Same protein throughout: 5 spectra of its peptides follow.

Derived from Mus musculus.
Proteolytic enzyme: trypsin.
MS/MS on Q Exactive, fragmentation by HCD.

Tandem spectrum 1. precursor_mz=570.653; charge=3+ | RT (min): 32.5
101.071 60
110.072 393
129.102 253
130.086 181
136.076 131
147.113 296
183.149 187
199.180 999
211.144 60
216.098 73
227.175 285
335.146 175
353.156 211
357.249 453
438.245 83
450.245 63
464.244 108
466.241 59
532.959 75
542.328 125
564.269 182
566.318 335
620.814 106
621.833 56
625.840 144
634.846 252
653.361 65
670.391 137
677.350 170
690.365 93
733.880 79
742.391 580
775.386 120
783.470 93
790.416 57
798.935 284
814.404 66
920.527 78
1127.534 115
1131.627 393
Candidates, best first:
1. ILSQHPNHLQGQPIK: 99%
Fragment annotation:
mz,ion
101.071,Q immonium
110.072,H immonium
129.102,y1-H2O
130.086,y1-NH3
147.113,y1
183.149,int(PI-CO)
199.180,a2
211.144,int(PI)
216.098,int(SQ)
227.175,b2
335.146,int(SQH-H2O)
353.156,int(SQH)
357.249,y3
464.244,b8++
466.241,int(LSQH)
532.959,y14+++
542.328,y5
566.318,y10++
634.846,y11++
653.361,y6-NH3
670.391,y6
677.350,b12++
690.365,y12-NH3++
733.880,y13-NH3++
742.391,y13++
783.470,y7
790.416,b7
798.935,y14++
920.527,y8
1131.627,y10

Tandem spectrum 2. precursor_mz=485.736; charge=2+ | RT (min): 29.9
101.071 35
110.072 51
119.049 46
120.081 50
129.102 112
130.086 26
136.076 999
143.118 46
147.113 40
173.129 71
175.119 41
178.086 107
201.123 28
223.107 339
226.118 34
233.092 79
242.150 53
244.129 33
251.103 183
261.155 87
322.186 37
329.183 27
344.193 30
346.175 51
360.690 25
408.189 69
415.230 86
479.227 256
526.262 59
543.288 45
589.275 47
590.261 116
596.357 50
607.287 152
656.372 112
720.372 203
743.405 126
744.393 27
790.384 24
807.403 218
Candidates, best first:
1. YSLQAM[Oxidation]NK: 99%
Fragment annotation:
mz,ion
101.071,Q immonium
129.102,y1-H2O
130.086,y1-NH3
136.076,Y immonium
147.113,y1
173.129,int(SL-CO)
201.123,int(SL)
223.107,a2
233.092,b2-H2O
242.150,int(LQ)
244.129,y2-NH3
251.103,b2
261.155,y2
329.183,int(SLQ)
344.193,y3-CH4SO
346.175,b3-H2O
360.690,y6++
408.189,y3
415.230,y4-CH4SO
479.227,y4
543.288,y5-CH4SO
590.261,y5-NH3
607.287,y5
656.372,y6-CH4SO
720.372,y6
743.405,y7-CH4SO
790.384,y7-NH3
807.403,y7

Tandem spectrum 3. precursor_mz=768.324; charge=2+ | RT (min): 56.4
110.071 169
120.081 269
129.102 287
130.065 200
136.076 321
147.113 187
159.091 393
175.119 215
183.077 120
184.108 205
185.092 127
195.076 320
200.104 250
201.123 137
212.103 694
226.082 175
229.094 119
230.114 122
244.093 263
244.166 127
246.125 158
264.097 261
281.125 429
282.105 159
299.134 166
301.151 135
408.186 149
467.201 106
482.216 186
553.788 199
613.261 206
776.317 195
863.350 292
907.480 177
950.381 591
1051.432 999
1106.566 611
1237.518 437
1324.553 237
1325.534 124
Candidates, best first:
1. NPSWTSSYMC[Carbamidomethyl]FR: 99%
Fragment annotation:
mz,ion
120.081,F immonium
136.076,Y immonium
159.091,W immonium
175.119,y1
184.108,a2
185.092,int(PS)
195.076,b2-NH3
212.103,b2
281.125,b3-H2O
282.105,b3-NH3
299.134,b3
467.201,b4-H2O
482.216,y3
613.261,y4
776.317,y5
863.350,y6
950.381,y7
1051.432,y8
1237.518,y9
1324.553,y10

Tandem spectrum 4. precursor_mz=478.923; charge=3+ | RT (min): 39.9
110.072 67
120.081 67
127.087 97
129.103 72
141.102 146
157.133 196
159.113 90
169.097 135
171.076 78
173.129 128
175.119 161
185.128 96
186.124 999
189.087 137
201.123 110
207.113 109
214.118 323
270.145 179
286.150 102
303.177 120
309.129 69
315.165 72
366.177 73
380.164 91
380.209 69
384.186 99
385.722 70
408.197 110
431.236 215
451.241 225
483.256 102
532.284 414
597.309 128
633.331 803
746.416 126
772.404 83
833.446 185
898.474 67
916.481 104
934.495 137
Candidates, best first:
1. NVTSVTSLTTQQR: 99%
Fragment annotation:
mz,ion
171.076,int(TS-H2O)
173.129,int(VT-CO)
175.119,y1
186.124,a2
189.087,int(TS)
201.123,int(VT)
214.118,b2
286.150,y2-NH3
303.177,y2
315.165,b3
384.186,b4-H2O
431.236,y3
483.256,b5-H2O
532.284,y4
633.331,y5
746.416,y6
833.446,y7
916.481,y8-H2O
934.495,y8

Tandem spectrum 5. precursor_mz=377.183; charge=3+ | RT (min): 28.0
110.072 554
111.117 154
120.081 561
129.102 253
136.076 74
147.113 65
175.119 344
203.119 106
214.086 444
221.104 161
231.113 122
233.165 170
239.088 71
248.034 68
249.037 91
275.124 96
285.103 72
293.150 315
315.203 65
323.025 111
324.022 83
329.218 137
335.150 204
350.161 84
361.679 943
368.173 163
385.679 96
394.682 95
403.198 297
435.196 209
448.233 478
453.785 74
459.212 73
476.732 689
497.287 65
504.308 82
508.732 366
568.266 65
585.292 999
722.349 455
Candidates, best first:
1. IFM[Oxidation]HHLC[Carbamidomethyl]R: 99%
Fragment annotation:
mz,ion
110.072,H immonium
120.081,F immonium
175.119,y1
233.165,a2
275.124,int(HH)
285.103,int(M[Oxidation]H)
293.150,y4++
335.150,y2
361.679,y5++
403.198,y6-CH4SO++
435.196,y6++
448.233,y3
476.732,y7-CH4SO++
508.732,y7++
568.266,y4-NH3
585.292,y4
722.349,y5

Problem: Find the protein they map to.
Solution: Myb-binding protein 1A (Mybbp1a, Q7TPV4).

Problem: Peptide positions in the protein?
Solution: YSLQAMNK (117-124), ILSQHPNHLQGQPIK (163-177), NPSWTSSYMCFR (294-305), NVTSVTSLTTQQR (556-568), IFMHHLCR (878-885).

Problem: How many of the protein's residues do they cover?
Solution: 4% of the protein: 56 of 1344 residues.